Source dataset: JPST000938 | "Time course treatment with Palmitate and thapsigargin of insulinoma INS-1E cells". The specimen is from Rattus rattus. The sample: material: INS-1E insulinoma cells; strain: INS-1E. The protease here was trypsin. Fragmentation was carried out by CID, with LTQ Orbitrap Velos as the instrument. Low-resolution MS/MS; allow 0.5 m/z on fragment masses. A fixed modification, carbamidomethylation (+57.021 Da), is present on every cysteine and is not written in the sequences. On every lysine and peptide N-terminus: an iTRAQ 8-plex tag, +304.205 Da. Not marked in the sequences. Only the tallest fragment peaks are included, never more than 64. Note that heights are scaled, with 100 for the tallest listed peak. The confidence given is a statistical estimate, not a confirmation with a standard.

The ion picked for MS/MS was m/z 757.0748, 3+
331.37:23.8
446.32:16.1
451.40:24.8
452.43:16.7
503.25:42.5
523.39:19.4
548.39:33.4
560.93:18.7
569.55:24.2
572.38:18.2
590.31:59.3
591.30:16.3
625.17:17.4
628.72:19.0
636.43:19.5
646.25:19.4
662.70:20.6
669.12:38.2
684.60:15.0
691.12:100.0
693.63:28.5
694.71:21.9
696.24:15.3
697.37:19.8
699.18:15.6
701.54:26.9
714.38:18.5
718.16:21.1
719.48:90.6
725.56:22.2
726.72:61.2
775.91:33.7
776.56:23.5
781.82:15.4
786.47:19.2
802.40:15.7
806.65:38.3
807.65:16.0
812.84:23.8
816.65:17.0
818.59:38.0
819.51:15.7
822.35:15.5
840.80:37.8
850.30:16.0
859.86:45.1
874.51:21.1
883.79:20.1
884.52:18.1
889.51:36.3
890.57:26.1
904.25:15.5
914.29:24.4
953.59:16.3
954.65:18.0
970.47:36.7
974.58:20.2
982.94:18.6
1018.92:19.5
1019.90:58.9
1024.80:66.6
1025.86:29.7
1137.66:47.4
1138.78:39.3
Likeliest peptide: FALGIFAINEAVESGDVGR
Conf.: 99%
Monoisotopic mass: 2268.2057 Da; Mass error: -1.4 ppm; Intensity explained: 59%; Bonds covered: 15 of 18; Residues whose order the peaks leave open: F1-A2, N9-E10, G18-R19
Assigned peaks:
331.37:23.8 [y(3)]
446.32:16.1 [y(4)]
451.40:24.8 [?]
452.43:16.7 [?]
503.25:42.5 [y(5)]
523.39:19.4 [b(2)]
548.39:33.4 [?]
560.93:18.7 [?]
569.55:24.2 [?]
572.38:18.2 [y(6)-H2O]
590.31:59.3 [y(6)]
591.30:16.3 [y(6) M+1]
625.17:17.4 [?]
628.72:19.0 [?]
636.43:19.5 [b(3)]
646.25:19.4 [?]
662.70:20.6 [?]
669.12:38.2 [?]
684.60:15.0 [?]
691.12:100.0 [b(10)++]
693.63:28.5 [b(4)]
694.71:21.9 [?]
696.24:15.3 [?]
697.37:19.8 [?]
699.18:15.6 [?]
701.54:26.9 [y(7)-H2O]
714.38:18.5 [?]
718.16:21.1 [?]
719.48:90.6 [y(7)]
725.56:22.2 [?]
726.72:61.2 [b(11)++]
775.91:33.7 [b(12)++]
776.56:23.5 [?]
781.82:15.4 [?]
786.47:19.2 [?]
802.40:15.7 [?]
806.65:38.3 [b(5)]
807.65:16.0 [b(5) M+1]
812.84:23.8 [?]
816.65:17.0 [?]
818.59:38.0 [y(8)]
819.51:15.7 [y(8) M+1]
822.35:15.5 [?]
840.80:37.8 [b(13)++]
850.30:16.0 [?]
859.86:45.1 [?]
874.51:21.1 [?]
883.79:20.1 [?]
884.52:18.1 [?]
889.51:36.3 [y(9)]
890.57:26.1 [y(9) M+1]
904.25:15.5 [?]
914.29:24.4 [?]
953.59:16.3 [b(6)]
954.65:18.0 [?]
970.47:36.7 [b(16)++]
974.58:20.2 [?]
982.94:18.6 [?]
1018.92:19.5 [?]
1019.90:58.9 [b(17)++]
1024.80:66.6 [b(7)]
1025.86:29.7 [b(7) M+1]
1137.66:47.4 [b(8)]
1138.78:39.3 [b(8) M+1]